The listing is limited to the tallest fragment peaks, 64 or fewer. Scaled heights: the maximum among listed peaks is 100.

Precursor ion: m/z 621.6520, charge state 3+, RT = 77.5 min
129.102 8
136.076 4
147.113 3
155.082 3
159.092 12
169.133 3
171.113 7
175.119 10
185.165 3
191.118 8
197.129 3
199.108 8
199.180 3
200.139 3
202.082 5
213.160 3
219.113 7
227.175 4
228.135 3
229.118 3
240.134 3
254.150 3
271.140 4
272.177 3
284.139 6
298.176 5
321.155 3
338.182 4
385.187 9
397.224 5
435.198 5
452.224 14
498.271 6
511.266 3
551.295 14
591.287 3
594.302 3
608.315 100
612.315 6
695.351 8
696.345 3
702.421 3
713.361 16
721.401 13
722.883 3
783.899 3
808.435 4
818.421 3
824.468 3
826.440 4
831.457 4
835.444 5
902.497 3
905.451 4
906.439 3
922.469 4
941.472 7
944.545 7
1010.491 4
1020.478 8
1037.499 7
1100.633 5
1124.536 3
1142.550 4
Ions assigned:
m/z 136.08: immonium Y
m/z 159.09: immonium W
m/z 171.11: a2
m/z 175.12: y1
m/z 199.11: b2
m/z 200.14: internal-IN-CO
m/z 202.08: internal-SN
m/z 228.14: internal-IN
m/z 229.12: internal-ID
m/z 271.14: internal-GVN
m/z 284.14: internal-PW
m/z 321.16: y2-NH3
m/z 338.18: y2
m/z 385.19: b3
m/z 397.22: internal-PWI
m/z 435.20: y3-NH3
m/z 452.22: y3
m/z 498.27: b4
m/z 511.27: internal-PWIN
m/z 551.30: y4
m/z 591.29: y5-NH3
m/z 594.30: b5-H2O
m/z 608.32: y5
m/z 612.32: b5
m/z 695.35: b6-H2O
m/z 713.36: b6
m/z 721.40: y6
m/z 808.44: b7-H2O
m/z 818.42: y7-NH3
m/z 826.44: b7
m/z 835.44: y7
m/z 905.45: y8-NH3
m/z 922.47: y8
m/z 941.47: b8
m/z 1010.49: b9-H2O
m/z 1020.48: y9-NH3
m/z 1037.50: y9
m/z 1124.54: b10-H2O
m/z 1142.55: b10
Best match: TPWINTIDSNIGVNYR
ID confidence: almost certain, 99%
Competing matches: none
Modifications: none | Molecular formula: C83H127N23O26 | Theoretical neutral mass: 1861.9323 Da | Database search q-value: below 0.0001 | Precursor neutral mass: 1861.934 Da | Residues the ladder does not order: T1-P2

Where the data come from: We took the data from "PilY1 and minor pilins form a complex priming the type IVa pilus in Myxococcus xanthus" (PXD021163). Source species: Myxococcus xanthus DK 1622. Sample details: strain: DK1622 derivative. Cleavage enzyme: trypsin. For these measurements the instrument was Q Exactive.